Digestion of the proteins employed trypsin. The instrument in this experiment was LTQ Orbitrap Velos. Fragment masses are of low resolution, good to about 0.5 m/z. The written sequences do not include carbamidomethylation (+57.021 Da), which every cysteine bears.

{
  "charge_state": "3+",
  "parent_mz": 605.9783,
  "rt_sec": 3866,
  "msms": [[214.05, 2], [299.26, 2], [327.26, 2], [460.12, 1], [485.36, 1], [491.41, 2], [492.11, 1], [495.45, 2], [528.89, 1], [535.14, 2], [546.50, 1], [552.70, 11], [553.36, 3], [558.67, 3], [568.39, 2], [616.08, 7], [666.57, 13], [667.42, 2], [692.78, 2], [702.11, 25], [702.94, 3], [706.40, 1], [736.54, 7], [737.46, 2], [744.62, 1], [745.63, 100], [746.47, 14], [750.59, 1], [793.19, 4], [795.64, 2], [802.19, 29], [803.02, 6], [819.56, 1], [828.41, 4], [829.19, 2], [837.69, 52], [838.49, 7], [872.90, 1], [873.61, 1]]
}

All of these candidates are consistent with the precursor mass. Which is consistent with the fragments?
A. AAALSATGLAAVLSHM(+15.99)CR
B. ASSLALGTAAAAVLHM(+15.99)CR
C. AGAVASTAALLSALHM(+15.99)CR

Best fit: A
Ion matches (b and y): 15 for A, 4 for B and 5 for C.

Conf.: 99%
Peak identities: 745.63 -> y14 2+, 837.69 -> y16 2+, 802.19 -> y15 2+, 702.11 -> y13 2+, 666.57 -> y12 2+, 552.70 -> y16-H2O 3+, 616.08 -> y11 2+, 736.54 -> y14-H2O 2+, 828.41 -> y16-H2O 2+, 558.67 -> y16 3+, 214.05 -> b3, 299.26 -> a4, 692.78 -> y13-H2O 2+